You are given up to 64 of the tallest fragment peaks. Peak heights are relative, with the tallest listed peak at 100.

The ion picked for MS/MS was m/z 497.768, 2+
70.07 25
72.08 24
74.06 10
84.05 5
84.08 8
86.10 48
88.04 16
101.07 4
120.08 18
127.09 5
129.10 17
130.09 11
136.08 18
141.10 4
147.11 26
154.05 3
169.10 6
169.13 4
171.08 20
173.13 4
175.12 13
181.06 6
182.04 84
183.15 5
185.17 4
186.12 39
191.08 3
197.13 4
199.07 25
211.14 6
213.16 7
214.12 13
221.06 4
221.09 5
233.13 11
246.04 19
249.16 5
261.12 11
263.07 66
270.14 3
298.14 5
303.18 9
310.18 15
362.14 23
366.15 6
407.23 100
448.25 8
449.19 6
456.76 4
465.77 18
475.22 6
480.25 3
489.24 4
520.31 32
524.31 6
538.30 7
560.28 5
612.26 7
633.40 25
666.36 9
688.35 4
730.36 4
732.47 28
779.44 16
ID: DM(+15.99)VILPYK
Assignment confidence: high
Also possible: n/a
Formula: C46H75N9O13S
Monoisotopic mass: 993.5205 Da
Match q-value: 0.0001
Observed mass: 993.521 Da
Stretches of unproven order: D1-M2
Peak identities: 70.07 is immonium P, 72.08 is immonium V, 84.08 is immonium K-NH3, 86.10 is immonium L/I, 88.04 is a1, 129.10 is y1-H2O, 130.09 is y1-NH3, 136.08 is immonium Y, 147.11 is y1, 183.15 is internal LP-CO, 185.17 is internal VI-CO, 199.07 is b2-CH4SO, 211.14 is internal LP, 213.16 is internal VI, 233.13 is internal PY-CO, 261.12 is internal PY, 263.07 is b2, 298.14 is b3-CH4SO, 310.18 is y2, 362.14 is b3, 407.23 is y3, 465.77 is p-CH4SO++, 475.22 is b4, 520.31 is y4, 524.31 is b5-CH4SO, 633.40 is y5, 732.47 is y6

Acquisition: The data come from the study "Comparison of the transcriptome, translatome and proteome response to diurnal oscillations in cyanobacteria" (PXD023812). Sample organism: Synechocystis sp. PCC 6803 substr. GT-I. Experimental condition: strain: PCC 6803 substrain GT-I; material: cells; medium: BG-11; setting: turbidostat photobioreactor, artificial day-night light regime, 7% CO2. Enzymatic digestion was performed using trypsin. How were the spectra acquired? On Q Exactive HF, using HCD.